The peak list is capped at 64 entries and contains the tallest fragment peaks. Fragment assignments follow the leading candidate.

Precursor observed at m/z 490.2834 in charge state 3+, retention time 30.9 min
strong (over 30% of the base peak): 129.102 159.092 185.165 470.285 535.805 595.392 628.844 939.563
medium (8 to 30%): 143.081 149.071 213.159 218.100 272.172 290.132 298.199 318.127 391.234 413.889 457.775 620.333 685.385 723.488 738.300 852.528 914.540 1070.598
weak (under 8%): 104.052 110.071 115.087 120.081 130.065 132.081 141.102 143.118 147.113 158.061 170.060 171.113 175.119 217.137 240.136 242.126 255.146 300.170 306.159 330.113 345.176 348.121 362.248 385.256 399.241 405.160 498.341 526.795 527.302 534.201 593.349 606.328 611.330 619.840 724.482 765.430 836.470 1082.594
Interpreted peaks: 104.05 is M immonium | 159.09 is W immonium | 175.12 is y1 | 185.17 is a2 | 213.16 is b2 | 255.15 is y2-NH3 | 272.17 is y2 | 290.13 is int WM-CO | 298.20 is y5^2+ | 300.17 is int IW | 318.13 is int WM | 330.11 is int MSE-H2O | 345.18 is int SEK | 348.12 is int MSE | 362.25 is y6^2+ | 385.26 is y3 | 399.24 is b3 | 405.16 is int WMS | 470.29 is y8^2+ | 498.34 is y4 | 526.80 is y9-H2O^2+ | 534.20 is int WMSE | 535.81 is y9^2+ | 595.39 is y5 | 619.84 is y10-H2O^2+ | 620.33 is y10-NH3^2+ | 628.84 is y10^2+ | 685.39 is y11^2+ | 723.49 is y6 | 852.53 is y7 | 939.56 is y8 | 1070.60 is y9
Shortlist: {"VIWMSEKPLLPR": "very high"}
Formula: C69H113N17O16S; Mass error: +0.8 ppm; Explained intensity: 74%; Cleavages seen: 11 of 11; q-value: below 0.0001; Organism: Akkermansia muciniphila; Neutral mass: 1467.828 Da; Order taken from the database: none

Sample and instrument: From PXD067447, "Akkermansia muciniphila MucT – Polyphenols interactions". Organism(s): Akkermansia muciniphila ATCC BAA-835. The study examines how the gut bacterium Akkermansia muciniphila MucT adapts at the proteome level to dietary proanthocyanidins, with attention to iron acquisition and xenosiderophore uptake. Cultures were grown in basal medium with cranberry PACs, grape skin PACs, urolithin A or a vehicle control, in triplicate, and harvested after 12 and 21 hours. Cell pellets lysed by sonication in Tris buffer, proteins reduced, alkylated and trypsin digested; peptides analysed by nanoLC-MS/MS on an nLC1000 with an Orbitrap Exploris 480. Recorded for this sample: strain: MucT (ATCC BAA-835); material: cells; medium: basal medium; treatment: vehicle control; time: 21 h. Proteolysis was carried out with trypsin. Measured on Orbitrap Exploris 480 (HCD).